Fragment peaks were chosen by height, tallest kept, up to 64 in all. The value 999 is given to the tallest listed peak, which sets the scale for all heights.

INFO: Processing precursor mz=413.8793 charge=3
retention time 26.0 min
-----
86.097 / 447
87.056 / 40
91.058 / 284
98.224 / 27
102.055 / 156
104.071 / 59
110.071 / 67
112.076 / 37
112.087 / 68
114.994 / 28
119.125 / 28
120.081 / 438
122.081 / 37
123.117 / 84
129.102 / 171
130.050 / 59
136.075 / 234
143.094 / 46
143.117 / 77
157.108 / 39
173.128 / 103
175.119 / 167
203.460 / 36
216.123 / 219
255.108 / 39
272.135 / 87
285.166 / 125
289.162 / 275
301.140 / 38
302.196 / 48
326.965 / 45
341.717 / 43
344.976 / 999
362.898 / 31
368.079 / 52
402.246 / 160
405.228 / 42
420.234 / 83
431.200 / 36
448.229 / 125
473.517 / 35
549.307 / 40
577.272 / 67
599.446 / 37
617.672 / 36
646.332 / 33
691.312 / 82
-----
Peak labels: L/I immonium = 86.097, N immonium = 87.056, E immonium = 102.055, R-NH3 immonium = 112.087, F immonium = 120.081, Y immonium = 136.075, y_1-H2O = 157.108, y_1 = 175.119, y_2-NH3 = 272.135, b_2 = 285.166, y_2 = 289.162, y_3 = 402.246, a_3 = 420.234, b_3-NH3 = 431.200, b_3 = 448.229, y_4 = 549.307, b_4 = 577.272, y_5-NH3 = 646.332, b_5 = 691.312
Leading candidate: RQYENFINR
Match confidence: near certain
Chemical formula: C54H82N18O16
Bond coverage: 7 of 8
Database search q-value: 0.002
Taxon: Homo sapiens
Observed mass: 1238.616 Da
Residues whose order the peaks leave open: R1-Q2

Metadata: The sample originates from Homo sapiens. Recorded for this sample: material: kidney tumour tissue; clinical group: renal cell carcinoma; extract: HLA class I immunopeptides (W6/32 immunoprecipitation); fraction: 1. The analysis was done without digesting the sample with a protease. Instrument | Q Exactive HF.